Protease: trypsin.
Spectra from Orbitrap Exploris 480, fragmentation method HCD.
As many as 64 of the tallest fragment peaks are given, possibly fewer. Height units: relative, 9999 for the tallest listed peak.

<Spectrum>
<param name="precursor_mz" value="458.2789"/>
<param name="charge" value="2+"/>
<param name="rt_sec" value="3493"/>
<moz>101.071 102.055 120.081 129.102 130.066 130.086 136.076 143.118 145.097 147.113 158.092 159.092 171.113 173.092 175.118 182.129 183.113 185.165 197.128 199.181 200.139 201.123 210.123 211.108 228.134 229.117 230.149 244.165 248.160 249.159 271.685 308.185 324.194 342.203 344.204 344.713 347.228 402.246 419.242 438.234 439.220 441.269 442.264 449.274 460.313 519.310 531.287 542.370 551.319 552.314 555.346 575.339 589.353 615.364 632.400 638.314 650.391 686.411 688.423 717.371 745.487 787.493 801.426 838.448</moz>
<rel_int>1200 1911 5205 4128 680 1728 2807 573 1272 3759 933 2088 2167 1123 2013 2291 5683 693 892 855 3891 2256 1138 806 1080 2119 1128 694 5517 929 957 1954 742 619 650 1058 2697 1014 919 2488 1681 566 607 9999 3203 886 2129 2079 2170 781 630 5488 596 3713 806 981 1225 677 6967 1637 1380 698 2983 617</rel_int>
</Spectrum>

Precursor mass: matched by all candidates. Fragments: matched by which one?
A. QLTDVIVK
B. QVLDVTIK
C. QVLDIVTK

Answer: C
Matched ions (b and y): 2 for A, 7 for B and 9 for C.

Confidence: firm, 99%
Peak labels:
147.113: y1 +K
248.160: y2 +T
347.228: y3 +V
460.313: y4 +I
575.339: y5 +D
688.423: y6 +L
344.713: y6++
787.493: y7 +V
228.134: b2 +QV
129.102: y1-H2O
130.086: y1-NH3
230.149: y2-H2O
210.123: b2-H2O
211.108: b2-NH3
324.194: b3-NH3
438.234: b4-H2O
439.220: b4-NH3
551.319: b5-H2O
650.391: b6-H2O
101.071: a1
200.139: a2
449.274: precursor-H2O++
183.113: int(VT-H2O)
201.123: int(VT)
229.117: int(LD)
342.203: int(LDI)
441.269: int(VLDI)